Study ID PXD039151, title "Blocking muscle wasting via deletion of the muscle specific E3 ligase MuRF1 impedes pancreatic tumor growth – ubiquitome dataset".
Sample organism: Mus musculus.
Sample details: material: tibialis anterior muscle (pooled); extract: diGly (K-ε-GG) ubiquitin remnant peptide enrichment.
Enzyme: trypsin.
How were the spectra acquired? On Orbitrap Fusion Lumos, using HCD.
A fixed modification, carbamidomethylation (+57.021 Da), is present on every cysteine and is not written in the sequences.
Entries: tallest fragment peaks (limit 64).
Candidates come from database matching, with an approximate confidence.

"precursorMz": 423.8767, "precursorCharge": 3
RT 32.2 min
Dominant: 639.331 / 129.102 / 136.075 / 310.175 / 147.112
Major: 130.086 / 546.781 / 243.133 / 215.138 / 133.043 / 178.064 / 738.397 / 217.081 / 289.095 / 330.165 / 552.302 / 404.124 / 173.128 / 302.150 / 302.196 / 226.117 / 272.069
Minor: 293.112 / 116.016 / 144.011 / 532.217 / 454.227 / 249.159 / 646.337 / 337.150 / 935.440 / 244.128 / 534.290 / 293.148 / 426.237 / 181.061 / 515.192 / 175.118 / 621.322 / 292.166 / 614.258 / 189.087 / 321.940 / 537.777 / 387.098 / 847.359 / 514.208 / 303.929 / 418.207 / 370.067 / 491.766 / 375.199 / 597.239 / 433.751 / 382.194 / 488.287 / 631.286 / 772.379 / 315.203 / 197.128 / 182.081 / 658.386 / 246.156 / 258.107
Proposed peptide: CQDKVSELYK
Chance of being right: 0.99
Could also be: none
Chemical formula: C54H88N14O19S
Calculated monoisotopic mass: 1268.6071 Da
Mass error: +0.9 ppm
Matched intensity: 71%
Observed mass: 1268.608 Da
Annotation:
y1-H2O	129.102
y1-NH3	130.086
a1	133.043
imm(Y)	136.075
y1	147.112
internal-SE-CO	189.087
internal-EL-CO	215.138
internal-SE	217.081
internal-EL	243.133
internal-DK	244.128
b2-NH3	272.069
b2	289.095
y2-H2O	292.166
y2-NH3	293.148
y2	310.175
internal-KVS	315.203
internal-SEL	330.165
b3-NH3	387.098
b3	404.124
y7^2	433.751
b4-H2O	514.208
b4-NH3	515.192
b4	532.217
y4-H2O	534.290
y9-NH3^2	546.781
y4	552.302
b5-NH3	614.258
y5-H2O	621.322
b5	631.286
y5	639.331
y6	738.397
b7	847.359